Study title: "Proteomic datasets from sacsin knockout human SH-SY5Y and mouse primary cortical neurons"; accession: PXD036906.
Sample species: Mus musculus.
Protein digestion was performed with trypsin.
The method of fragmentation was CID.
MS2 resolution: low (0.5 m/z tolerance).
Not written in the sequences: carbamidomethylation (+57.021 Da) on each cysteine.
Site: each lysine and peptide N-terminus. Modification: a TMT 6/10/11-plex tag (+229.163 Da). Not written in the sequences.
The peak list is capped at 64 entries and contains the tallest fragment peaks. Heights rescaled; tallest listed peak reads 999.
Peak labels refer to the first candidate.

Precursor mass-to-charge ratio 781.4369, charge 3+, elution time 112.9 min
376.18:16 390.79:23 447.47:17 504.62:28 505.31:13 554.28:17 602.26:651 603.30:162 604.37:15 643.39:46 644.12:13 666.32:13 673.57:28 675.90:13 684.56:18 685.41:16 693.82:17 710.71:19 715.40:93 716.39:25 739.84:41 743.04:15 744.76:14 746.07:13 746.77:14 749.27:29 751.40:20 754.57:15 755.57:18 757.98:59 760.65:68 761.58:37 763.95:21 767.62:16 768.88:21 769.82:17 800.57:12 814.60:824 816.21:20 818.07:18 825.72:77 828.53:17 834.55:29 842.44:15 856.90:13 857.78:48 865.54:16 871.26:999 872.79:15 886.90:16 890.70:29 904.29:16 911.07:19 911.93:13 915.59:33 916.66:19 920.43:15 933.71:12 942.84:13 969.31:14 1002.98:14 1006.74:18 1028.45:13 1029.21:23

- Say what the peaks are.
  {"y3": 602.26, "y4": 715.40, "b10^2+": 643.39, "b12^2+": 757.98, "b13^2+": 814.60, "b14^2+": 871.26, "y3 M+1": 603.30, "y4 M+1": 716.39}

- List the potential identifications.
  GLACNPGCIITQLLPEK
Confidence: firm, 99%

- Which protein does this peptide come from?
  Alpha-galactosidase A (Gla, P51569), residues 375 to 391.

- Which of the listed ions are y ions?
  y3 and y4.

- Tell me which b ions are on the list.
  b10, b12, b13 and b14.